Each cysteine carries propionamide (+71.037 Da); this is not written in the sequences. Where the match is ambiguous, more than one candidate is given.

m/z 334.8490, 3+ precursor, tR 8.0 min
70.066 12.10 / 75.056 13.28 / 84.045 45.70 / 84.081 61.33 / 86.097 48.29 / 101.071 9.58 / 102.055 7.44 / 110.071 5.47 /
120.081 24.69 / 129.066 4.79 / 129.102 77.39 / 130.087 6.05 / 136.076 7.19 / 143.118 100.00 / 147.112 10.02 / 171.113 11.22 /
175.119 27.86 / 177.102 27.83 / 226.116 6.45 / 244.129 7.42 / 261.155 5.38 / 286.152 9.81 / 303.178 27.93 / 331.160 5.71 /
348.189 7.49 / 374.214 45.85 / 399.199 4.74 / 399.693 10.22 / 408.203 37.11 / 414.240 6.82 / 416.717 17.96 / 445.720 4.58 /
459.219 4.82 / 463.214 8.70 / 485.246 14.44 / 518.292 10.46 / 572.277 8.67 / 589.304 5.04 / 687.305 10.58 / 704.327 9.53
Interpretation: GIKDSQAQR (prob. 99%)
Calculated monoisotopic mass: 1001.5254 Da; Precursor neutral mass: 1001.525 Da
Explained peaks:
70.066 12.10 "?" / 75.056 13.28 "?" / 84.045 45.70 "immonium Q-NH3" / 84.081 61.33 "immonium K-NH3" / 86.097 48.29 "immonium L/I" / 101.071 9.58 "immonium Q" / 102.055 7.44 "?" / 110.071 5.47 "?" /
120.081 24.69 "?" / 129.066 4.79 "?" / 129.102 77.39 "?" / 130.087 6.05 "?" / 136.076 7.19 "?" / 143.118 100.00 "a2" / 147.112 10.02 "?" / 171.113 11.22 "b2" /
175.119 27.86 "y1" / 177.102 27.83 "?" / 226.116 6.45 "?" / 244.129 7.42 "internal-KD" / 261.155 5.38 "?" / 286.152 9.81 "y2-NH3" / 303.178 27.93 "y2" / 331.160 5.71 "internal-KDS" /
348.189 7.49 "?" / 374.214 45.85 "y3" / 399.199 4.74 "?" / 399.693 10.22 "?" / 408.203 37.11 "y7-NH3 2+" / 414.240 6.82 "?" / 416.717 17.96 "y7 2+" / 445.720 4.58 "?" /
459.219 4.82 "internal-KDSQ" / 463.214 8.70 "?" / 485.246 14.44 "y4-NH3" / 518.292 10.46 "?" / 572.277 8.67 "y5-NH3" / 589.304 5.04 "y5" / 687.305 10.58 "y6-NH3" / 704.327 9.53 "y6"

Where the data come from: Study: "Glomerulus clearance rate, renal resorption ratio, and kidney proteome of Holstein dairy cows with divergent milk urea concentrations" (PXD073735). Material from Bos taurus was analysed. Sample conditions: strain: German Holstein; material: kidney cortex and medulla; medium: total mixed ration, 15% crude protein. Proteins were digested with trypsin. Instrument: Q Exactive HF.